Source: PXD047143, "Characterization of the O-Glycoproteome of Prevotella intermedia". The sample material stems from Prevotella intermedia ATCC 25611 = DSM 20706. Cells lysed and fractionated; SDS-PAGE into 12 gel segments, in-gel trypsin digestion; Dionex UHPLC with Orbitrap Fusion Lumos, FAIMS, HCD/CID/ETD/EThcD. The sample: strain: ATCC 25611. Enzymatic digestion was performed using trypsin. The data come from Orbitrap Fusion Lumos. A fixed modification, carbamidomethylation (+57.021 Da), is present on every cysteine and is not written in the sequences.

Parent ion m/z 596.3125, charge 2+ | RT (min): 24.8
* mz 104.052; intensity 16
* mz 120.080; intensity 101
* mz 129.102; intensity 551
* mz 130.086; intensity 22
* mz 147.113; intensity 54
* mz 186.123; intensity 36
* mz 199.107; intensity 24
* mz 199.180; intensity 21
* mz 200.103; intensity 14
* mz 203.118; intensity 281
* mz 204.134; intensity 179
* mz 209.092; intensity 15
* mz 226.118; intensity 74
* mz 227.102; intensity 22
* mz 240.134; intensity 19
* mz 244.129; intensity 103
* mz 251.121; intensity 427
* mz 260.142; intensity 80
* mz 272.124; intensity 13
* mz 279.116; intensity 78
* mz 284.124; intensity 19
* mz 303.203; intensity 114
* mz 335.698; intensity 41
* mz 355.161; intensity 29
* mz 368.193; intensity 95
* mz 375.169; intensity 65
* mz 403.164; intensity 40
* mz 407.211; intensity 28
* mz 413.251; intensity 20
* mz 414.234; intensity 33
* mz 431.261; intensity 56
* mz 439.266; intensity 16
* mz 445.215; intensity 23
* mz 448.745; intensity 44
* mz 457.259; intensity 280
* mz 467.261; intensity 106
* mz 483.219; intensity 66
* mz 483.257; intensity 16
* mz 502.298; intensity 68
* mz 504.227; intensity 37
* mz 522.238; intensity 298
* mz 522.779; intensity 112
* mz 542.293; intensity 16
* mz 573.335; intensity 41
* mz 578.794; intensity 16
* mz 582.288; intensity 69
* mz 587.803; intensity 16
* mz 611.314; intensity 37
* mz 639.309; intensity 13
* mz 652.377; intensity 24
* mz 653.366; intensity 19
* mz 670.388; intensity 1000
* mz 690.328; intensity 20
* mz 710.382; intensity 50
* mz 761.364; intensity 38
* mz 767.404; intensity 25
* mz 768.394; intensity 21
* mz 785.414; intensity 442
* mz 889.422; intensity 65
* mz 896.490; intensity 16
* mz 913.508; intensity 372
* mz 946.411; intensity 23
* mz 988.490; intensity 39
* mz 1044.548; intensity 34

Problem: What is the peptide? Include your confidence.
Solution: FMKDPAAQVGK
Confidence in the match: 99%
Alternatives: none

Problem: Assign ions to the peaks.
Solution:
104.052	immonium M
120.080	immonium F
129.102	y1-H2O+
130.086	y1-NH3+
147.113	y1+
186.123	y2-H2O+
200.103	AQ internal
204.134	y2+
240.134	PAA internal
244.129	KD internal
251.121	a2+
260.142	MK internal
279.116	b2+
284.124	DPA internal
303.203	y3+
335.698	y7++
355.161	DPAA internal
368.193	PAAQ internal
375.169	MKD internal
407.211	b3+
413.251	y4-H2O+
414.234	y4-NH3+
431.261	y4+
445.215	b8++
448.745	y9-NH3++
457.259	y9++
467.261	PAAQV internal
502.298	y5+
504.227	b4-H2O+
522.238	b4+
522.779	y10++
573.335	y6+
587.803	p-NH3++
653.366	y7-NH3+
670.388	y7+
690.328	b6+
761.364	b7+
767.404	y8-H2O+
768.394	y8-NH3+
785.414	y8+
889.422	b8+
896.490	y9-NH3+
913.508	y9+
988.490	b9+
1044.548	y10+

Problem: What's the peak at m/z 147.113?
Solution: m/z 147.113 represents y1+, namely the last residue (K), charge 1+.

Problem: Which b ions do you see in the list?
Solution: b2, b3, b4, b6, b7, b8 and b9.

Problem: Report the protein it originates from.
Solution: Dipeptidyl-peptidase (CTM59_08010, A0A2M8TJI1), residues 505 to 515 (shared; other genes: 10).

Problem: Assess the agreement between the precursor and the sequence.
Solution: -1.1 ppm, based on a calculated m/z of 596.3132.